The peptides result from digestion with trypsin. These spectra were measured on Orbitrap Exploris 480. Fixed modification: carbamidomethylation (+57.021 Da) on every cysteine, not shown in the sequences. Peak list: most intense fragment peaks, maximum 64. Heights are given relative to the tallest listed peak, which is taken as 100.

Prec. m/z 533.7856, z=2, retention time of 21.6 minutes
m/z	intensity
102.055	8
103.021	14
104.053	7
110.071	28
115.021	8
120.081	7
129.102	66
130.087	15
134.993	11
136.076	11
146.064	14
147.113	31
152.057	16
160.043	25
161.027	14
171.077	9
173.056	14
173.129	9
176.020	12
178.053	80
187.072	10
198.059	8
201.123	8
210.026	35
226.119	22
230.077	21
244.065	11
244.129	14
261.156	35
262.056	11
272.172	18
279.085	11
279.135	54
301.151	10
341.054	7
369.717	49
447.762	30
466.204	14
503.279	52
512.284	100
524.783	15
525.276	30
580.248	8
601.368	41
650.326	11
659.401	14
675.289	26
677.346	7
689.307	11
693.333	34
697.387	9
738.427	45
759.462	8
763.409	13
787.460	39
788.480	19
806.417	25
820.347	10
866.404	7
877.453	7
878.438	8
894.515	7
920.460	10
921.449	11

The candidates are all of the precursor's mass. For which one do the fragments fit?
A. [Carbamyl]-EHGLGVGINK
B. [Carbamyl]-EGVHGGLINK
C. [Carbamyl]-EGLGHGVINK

Candidate B. b and y ions matched to peaks: 8 for A, 14 for B and 9 for C.

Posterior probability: 85%
Labelled peaks:
102.055  imm. E
110.071  imm. H
129.102  y1-H2O
130.087  y1-NH3
147.113  y1
173.056  b1
230.077  b2
244.129  y2-NH3
261.156  y2
301.151  a3
369.717  y7(2+)
447.762  y9(2+)
466.204  b4
524.783  precursor-H2O(2+)
525.276  precursor-NH3(2+)
580.248  b6
601.368  y6
693.333  b7
738.427  y7
806.417  b8
894.515  y9
920.460  b9